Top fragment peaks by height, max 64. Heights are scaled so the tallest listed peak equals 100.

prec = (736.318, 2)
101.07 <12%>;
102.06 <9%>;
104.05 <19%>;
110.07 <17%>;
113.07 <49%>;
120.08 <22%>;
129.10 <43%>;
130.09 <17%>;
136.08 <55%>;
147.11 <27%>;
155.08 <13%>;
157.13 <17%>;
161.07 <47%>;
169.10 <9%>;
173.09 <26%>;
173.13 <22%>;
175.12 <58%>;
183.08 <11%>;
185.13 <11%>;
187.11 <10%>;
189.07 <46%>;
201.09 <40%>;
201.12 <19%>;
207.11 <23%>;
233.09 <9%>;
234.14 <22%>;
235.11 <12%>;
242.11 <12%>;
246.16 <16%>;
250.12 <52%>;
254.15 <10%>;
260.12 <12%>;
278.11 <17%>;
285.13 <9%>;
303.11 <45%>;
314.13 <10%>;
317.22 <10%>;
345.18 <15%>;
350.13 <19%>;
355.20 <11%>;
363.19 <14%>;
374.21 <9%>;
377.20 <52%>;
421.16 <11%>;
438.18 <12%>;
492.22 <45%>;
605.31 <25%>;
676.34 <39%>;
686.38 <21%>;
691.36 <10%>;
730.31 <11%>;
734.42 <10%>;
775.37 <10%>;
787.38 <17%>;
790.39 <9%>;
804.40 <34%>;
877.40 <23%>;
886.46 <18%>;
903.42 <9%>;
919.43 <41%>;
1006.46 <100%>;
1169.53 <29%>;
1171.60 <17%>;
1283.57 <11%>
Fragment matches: y1 +R at 175.12, y2 +A at 246.16, y3 +M at 377.20, y4 +D at 492.22, y5 +I at 605.31, y6 +A at 676.34, y7 +Q at 804.40, y8 +D at 919.43, y9 +S at 1006.46, y10 +Y at 1169.53, y11 +N at 1283.57, b2 +GM at 189.07, b3 +N at 303.11, y7-NH3 at 787.38, a2 at 161.07, int AI-CO at 157.13, int AI at 185.13, int NY-CO at 250.12, int NY at 278.11, imm. Q at 101.07, imm. M at 104.05, imm. Y at 136.08
Likeliest peptide: GMNYSDQAIDMAR
Certainty: 0.99
Molecular formula: C59H94N18O22S2
Monoisotopic mass: 1470.6231 Da
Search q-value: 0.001
From protein: tRNA synthetases class I catalytic domain-containing protein (PCOR1329_LOCUS3451, A0ABN9PJ72)
Residues: 227-239
Residues the ladder does not order: G1-M2

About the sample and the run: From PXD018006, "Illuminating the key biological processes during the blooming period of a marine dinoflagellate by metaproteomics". Species: Prorocentrum donghaiense. Digestion enzyme: trypsin. Instrument = Q Exactive HF; fragmentation = HCD.